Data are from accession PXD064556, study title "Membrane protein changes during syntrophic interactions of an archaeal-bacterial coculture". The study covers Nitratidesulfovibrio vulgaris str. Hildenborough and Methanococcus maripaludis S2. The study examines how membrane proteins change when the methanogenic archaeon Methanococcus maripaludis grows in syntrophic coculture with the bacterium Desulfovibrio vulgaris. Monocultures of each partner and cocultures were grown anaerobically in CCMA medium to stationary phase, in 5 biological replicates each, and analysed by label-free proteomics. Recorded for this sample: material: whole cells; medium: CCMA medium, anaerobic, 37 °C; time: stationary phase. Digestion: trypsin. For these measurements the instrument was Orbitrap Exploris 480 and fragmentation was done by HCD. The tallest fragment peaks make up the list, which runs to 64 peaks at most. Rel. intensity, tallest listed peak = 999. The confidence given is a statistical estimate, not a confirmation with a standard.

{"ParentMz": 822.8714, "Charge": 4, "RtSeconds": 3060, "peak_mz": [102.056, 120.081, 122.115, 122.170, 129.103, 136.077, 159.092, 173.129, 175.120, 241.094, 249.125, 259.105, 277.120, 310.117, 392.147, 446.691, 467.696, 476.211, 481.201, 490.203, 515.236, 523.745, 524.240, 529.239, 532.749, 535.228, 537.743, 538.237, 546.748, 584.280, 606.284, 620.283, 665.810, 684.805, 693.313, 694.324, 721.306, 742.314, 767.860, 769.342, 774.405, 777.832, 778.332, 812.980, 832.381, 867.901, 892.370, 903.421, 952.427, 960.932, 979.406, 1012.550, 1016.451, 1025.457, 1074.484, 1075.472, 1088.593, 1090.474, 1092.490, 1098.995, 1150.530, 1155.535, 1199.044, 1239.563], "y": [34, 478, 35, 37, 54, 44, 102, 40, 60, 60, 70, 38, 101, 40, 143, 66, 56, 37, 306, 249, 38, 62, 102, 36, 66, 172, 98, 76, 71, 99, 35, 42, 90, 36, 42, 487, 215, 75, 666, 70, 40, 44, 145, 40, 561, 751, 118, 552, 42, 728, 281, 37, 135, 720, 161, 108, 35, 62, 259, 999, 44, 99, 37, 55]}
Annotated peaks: [(175.120, "y_1"), (584.280, "y_10++"), (665.810, "y_11++"), (694.324, "y_12++"), (767.860, "y_13++"), (832.381, "y_14++"), (867.901, "y_15++"), (903.421, "y_16++"), (960.932, "y_17++"), (1025.457, "y_18++"), (1098.995, "y_19++"), (1155.535, "y_20++"), (1199.044, "y_21++"), (310.117, "b_3"), (535.228, "b_6"), (721.306, "b_7"), (778.332, "b_8"), (892.370, "b_9"), (446.691, "b_9++"), (979.406, "b_10"), (490.203, "b_10++"), (1092.490, "b_11"), (546.748, "b_11++"), (1239.563, "b_12"), (620.283, "b_12++"), (684.805, "b_13++"), (742.314, "b_14++"), (777.832, "b_15++"), (774.405, "y_6-NH3"), (1150.530, "y_10-NH3"), (952.427, "y_17-NH3++"), (1016.451, "y_18-H2O++"), (1090.474, "y_19-NH3++"), (481.201, "b_10-H2O++"), (1074.484, "b_11-H2O"), (1075.472, "b_11-NH3"), (537.743, "b_11-H2O++"), (538.237, "b_11-NH3++"), (693.313, "a_7"), (241.094, "int GNS-H2O"), (249.125, "int FE-CO"), (259.105, "int GNS"), (277.120, "int FE"), (392.147, "int FED"), (102.056, "Imm-E"), (120.081, "Imm-F"), (136.077, "Imm-Y"), (159.092, "Imm-W")]
Suggested sequence: DGHGPAWGNSLFEDAAEFGYGMGMAFNQRR 0.99
Mods: none
Molecular formula: C144H202N42O44S2
Monoisotopic mass: 3287.4301 Da
Precursor mass error: +8.0 ppm
Intensity explained: 93%
Protein match: Pyruvate:ferredoxin oxidoreductase (poR, Q726T1)
Protein positions: 858-887
Organism: Nitratidesulfovibrio vulgaris